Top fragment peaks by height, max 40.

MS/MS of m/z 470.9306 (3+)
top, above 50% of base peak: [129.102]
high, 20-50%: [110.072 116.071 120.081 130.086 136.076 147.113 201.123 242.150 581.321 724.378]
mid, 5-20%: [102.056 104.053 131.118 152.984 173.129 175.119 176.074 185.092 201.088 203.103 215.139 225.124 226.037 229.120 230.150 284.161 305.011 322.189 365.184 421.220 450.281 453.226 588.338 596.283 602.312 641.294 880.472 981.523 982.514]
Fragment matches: 147.113: y1, 450.281: y3, 581.321: y4, 724.378: y5, 880.472: y7, 981.523: y8, 230.150: b2, 588.338: b6, 129.102: y1-18, 130.086: y1-17, 104.053: immonium M, 120.081: immonium F
Rank 1: KTTVTGVE[Methyl]MFRK (0.90)
Modified residues: methylation on E8 | Molecular formula: C62H107N17O18S | Monoisotopic mass: 1409.7701 Da | Error: -0.1 ppm | Bonds covered: 8 of 11 | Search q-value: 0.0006 | Measured neutral mass: 1409.770 Da

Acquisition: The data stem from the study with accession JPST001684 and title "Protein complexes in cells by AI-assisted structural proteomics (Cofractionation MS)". The biological source of the sample is Bacillus subtilis subsp. subtilis str. 168. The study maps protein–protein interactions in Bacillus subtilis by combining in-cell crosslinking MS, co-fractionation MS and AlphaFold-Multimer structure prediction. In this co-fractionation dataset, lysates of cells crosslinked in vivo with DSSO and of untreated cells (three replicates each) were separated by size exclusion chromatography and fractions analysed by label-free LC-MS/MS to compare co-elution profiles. Conditions of this sample: strain: 168. Proteolysis: trypsin. Analysis was carried out on Q Exactive.